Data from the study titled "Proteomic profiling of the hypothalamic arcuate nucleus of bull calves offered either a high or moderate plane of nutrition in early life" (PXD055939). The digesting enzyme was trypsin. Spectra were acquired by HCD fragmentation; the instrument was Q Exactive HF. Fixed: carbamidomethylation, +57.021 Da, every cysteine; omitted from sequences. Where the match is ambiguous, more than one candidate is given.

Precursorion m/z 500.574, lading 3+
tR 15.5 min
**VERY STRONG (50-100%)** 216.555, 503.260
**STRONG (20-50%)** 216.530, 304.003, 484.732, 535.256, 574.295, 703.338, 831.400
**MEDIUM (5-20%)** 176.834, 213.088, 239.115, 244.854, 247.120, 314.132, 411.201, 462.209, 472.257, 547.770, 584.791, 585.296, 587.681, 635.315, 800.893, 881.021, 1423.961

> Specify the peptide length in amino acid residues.
14 residues.

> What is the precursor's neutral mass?
The expression (m/z − 1.00728) × 3 evaluates to 1498.700 Da.

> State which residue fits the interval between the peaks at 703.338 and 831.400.
The gap amounts to 128.062; the matching residue is glutamine (Q) at residue mass 128.059.

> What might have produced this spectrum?
ETTVTHQEAGSSPR
Confidence: 0.99

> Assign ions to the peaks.
503.26 (y5), 574.30 (y6), 703.34 (y7), 831.40 (y8), 484.73 (y9++), 535.26 (y10++), 584.79 (y11++), 635.32 (y12++), 213.09 (b2-H2O), 314.13 (b3-H2O), 239.12 (internal TH), 585.30 (y11++ M+1)

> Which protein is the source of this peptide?
HCLS1-associated protein X-1 (HAX1, Q2KIE2), residues 237 to 250.

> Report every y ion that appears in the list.
y5, y6, y7, y8, y9, y10, y11 and y12.